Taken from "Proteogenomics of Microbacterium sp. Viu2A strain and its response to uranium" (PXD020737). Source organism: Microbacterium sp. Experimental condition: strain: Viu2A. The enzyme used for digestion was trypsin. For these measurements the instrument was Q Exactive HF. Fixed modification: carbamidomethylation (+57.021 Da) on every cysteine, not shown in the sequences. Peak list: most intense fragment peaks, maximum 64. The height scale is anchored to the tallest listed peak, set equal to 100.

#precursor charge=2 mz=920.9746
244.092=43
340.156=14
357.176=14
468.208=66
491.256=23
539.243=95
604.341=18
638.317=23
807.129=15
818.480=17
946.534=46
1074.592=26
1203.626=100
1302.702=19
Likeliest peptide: (-17.03)-QIDQAVEQGATLLTGGTR
Posterior probability: 99%
Precursor mass error: +1.1 ppm
Matched intensity: 97%
Bonds covered: 9 of 17
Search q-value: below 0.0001
Precursor neutral mass: 1839.935 Da
Fragment annotation:
ion	m/z
y5	491.256
y6	604.341
y8	818.480
y10	946.534
y11	1074.592
y12	1203.626
y13	1302.702
b3	340.156
b4	468.208
b5	539.243
b6	638.317
int(DQ)	244.092
int(IDQ)	357.176